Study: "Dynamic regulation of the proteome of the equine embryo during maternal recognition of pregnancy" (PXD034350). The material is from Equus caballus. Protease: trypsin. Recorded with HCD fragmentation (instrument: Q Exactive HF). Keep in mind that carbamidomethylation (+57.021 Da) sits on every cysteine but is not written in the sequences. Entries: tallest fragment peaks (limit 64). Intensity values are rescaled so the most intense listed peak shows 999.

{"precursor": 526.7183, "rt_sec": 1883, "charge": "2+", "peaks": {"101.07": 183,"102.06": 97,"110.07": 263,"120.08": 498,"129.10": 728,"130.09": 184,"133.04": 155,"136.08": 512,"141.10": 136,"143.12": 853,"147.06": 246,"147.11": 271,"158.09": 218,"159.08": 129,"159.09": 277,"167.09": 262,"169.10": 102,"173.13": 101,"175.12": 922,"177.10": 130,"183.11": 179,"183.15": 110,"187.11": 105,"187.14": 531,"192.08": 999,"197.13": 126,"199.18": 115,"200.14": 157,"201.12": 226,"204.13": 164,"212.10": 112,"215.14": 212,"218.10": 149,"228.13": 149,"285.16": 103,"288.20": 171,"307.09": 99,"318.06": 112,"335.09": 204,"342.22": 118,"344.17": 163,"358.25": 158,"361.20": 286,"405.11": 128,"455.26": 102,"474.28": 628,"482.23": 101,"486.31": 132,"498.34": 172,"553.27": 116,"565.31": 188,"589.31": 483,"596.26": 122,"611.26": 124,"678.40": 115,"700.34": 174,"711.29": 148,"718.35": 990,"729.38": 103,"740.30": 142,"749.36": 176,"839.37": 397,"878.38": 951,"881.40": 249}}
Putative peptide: [Carbamyl]-MCEDLWR
Match probability: 80%
Observed mass: 1051.422 Da
Peak annotations: {"imm E": 102.06, "imm C(cam)": 133.04, "a1": 147.06, "y1-NH3": 158.09, "imm W": 159.09, "y1": 175.12, "a2": 307.09, "b2": 335.09, "y2-NH3": 344.17, "y2": 361.20, "internal-CED": 405.11, "y3": 474.28, "y4": 589.31, "y5-H2O": 700.34, "y5": 718.35, "y6": 878.38}